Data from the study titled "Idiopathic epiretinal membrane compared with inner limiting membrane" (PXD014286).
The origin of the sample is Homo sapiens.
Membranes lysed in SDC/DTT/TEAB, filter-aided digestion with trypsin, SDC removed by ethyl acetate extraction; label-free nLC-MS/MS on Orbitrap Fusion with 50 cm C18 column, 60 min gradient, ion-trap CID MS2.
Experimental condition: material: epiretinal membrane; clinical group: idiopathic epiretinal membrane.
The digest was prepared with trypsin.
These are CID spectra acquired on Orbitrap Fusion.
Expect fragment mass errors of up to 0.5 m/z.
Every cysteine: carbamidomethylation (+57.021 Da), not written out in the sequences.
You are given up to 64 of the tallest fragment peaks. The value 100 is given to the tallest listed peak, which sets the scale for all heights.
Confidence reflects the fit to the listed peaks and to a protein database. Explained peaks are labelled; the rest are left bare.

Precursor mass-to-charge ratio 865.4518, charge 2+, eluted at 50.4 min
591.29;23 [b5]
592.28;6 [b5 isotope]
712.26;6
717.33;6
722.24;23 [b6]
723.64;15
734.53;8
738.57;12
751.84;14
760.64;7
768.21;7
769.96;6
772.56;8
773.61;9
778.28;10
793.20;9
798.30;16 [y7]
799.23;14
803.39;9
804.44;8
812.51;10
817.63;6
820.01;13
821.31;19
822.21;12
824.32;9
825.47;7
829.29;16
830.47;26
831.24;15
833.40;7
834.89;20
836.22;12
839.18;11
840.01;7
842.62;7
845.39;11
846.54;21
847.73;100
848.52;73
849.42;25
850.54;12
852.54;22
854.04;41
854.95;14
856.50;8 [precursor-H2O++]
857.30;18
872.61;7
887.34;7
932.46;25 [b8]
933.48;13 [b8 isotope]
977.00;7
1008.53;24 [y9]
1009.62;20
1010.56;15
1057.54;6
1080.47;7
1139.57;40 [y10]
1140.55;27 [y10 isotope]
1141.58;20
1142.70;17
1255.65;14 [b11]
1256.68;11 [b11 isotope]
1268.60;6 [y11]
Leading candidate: GQYLEMPLPLLPMDL (about even)
Neutral mass: 1728.889 Da